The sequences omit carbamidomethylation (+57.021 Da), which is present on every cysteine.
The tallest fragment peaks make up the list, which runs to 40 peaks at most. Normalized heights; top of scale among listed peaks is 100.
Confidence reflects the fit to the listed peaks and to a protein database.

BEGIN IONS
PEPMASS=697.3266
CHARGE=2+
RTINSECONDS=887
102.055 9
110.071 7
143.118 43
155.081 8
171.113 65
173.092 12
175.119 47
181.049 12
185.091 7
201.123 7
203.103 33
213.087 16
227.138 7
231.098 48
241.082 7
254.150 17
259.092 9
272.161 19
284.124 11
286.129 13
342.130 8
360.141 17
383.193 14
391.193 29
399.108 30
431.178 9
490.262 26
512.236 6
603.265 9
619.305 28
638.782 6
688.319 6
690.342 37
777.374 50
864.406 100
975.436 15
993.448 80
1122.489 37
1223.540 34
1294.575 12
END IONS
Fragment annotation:
ion	m/z
y8	864.406
y9	993.448
b2	171.113
y7	777.374
internal-TE	231.098
y1	175.119
a2	143.118
y10	1122.489
y6	690.342
y11	1223.540
internal-TE-CO	203.103
y3	391.193
y5	619.305
y4	490.262
b3	272.161
b3-H2O	254.150
internal-TEE	360.141
internal-TE-H2O	213.087
y9-H2O	975.436
b4-H2O	383.193
y12	1294.575
internal-AT	173.092
internal-ATEE	431.178
y11-H2O^2	603.265
internal-EE	259.092
imm. E	102.055
internal-AT-H2O	155.081
internal-TEE-H2O	342.130
internal-EE-H2O	241.082
internal-VT	201.123
y12-H2O^2	638.782
b5-H2O	512.236
p-H2O^2	688.319
Ranking:
- VATEESSAEVTDR (99%)
Mods: none | Monoisotopic mass: 1392.6369 Da | Measured neutral mass: 1392.639 Da | Order not shown by the fragments: T11-D12

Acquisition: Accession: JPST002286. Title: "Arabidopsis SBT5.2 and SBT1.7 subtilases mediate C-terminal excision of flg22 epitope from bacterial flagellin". Conditions of this sample: organism: Arabidopsis thaliana; strain: Columbia; material: leaf apoplastic fluid; genotype: wild type; extract: Lys-C/trypsin digest. Proteolysis was carried out with trypsin. Acquisition: HCD on Q Exactive.